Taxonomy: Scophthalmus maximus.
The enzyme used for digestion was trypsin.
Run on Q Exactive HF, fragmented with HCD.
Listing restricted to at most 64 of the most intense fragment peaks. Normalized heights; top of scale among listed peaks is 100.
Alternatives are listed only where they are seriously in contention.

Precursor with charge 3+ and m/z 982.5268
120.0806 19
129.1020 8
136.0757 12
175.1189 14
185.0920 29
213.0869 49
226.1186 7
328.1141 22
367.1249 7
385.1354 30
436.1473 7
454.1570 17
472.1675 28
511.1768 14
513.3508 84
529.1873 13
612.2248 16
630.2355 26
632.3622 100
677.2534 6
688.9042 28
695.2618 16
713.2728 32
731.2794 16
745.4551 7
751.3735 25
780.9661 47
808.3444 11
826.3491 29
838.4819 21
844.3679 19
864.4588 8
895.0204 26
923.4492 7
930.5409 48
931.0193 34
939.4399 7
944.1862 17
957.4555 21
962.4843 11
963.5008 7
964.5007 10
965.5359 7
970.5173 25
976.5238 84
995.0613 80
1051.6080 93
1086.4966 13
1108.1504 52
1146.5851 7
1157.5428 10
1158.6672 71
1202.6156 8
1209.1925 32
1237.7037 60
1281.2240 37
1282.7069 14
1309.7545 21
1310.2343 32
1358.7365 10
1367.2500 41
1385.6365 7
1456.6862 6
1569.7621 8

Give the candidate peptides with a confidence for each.
DGNANGTTLLEALDAILPPSRPTDKPLR
Confidence: 99%

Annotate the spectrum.
175.1189 -> y1; 513.3508 -> y4; 632.3622 -> y11 2+; 688.9042 -> y12 2+; 745.4551 -> y13 2+; 780.9661 -> y14 2+; 838.4819 -> y15 2+; 895.0204 -> y16 2+; 930.5409 -> y17 2+; 995.0613 -> y18 2+; 1051.6080 -> y19 2+; 1108.1504 -> y20 2+; 1158.6672 -> y21 2+; 1209.1925 -> y22 2+; 1237.7037 -> y23 2+; 944.1862 -> y27 3+; 844.3679 -> b9; 957.4555 -> b10; 1086.4966 -> b11; 1157.5428 -> b12; 1385.6365 -> b14; 1456.6862 -> b15; 1569.7621 -> b16; 939.4399 -> b10-H2O; 976.5238 -> p-H2O 3+; 185.0920 -> int. PS